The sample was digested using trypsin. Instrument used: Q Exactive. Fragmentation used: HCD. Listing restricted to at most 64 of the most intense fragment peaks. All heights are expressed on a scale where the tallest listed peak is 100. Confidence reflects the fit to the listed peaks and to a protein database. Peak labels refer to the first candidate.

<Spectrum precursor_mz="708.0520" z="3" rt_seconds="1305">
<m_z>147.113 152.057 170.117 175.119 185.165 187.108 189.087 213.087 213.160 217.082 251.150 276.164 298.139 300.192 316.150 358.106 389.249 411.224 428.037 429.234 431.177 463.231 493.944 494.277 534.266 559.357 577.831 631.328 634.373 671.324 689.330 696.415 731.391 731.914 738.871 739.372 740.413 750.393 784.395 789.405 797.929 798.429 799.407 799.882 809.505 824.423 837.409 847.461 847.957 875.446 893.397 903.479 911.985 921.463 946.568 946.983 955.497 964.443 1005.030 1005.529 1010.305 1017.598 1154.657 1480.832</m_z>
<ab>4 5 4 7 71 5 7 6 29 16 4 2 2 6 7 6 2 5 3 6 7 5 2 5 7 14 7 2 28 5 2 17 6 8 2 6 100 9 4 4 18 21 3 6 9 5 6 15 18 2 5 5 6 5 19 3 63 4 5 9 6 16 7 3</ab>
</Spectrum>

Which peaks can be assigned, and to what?
y1 (175.119) | y2 (276.164) | y3 (389.249) | y5 (559.357) | y6 (696.415) | y7 (809.505) | y8 (946.568) | y9 (1017.598) | y10 (1154.657) | y10(2+) (577.831) | y11(2+) (634.373) | y13(2+) (740.413) | y14(2+) (797.929) | y15(2+) (847.461) | y16(2+) (911.985) | y17(2+) (955.497) | y18(2+) (1005.030) | b2 (213.160) | b3 (300.192) | b4 (429.234) | y14-NH3(2+) (789.405) | y17-NH3(2+) (946.983) | b4-H2O (411.224) | a2 (185.165) | VS internal (187.108) | SE-CO internal (189.087) | DP internal (213.087) | SE internal (217.082) | LH internal (251.150) | VSE-H2O internal (298.139) | VSE internal (316.150) | SEVD internal (431.177) | PDLH internal (463.231) | PDLHA internal (534.266) | PDLHAH internal (671.324) | y14(2+)+i (798.429) | y15(2+)+i (847.957) | y18(2+)+i (1005.529)

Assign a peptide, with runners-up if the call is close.
IVSEVDPDLHAHLHGLITR
Est. probability: 99%
Next best: none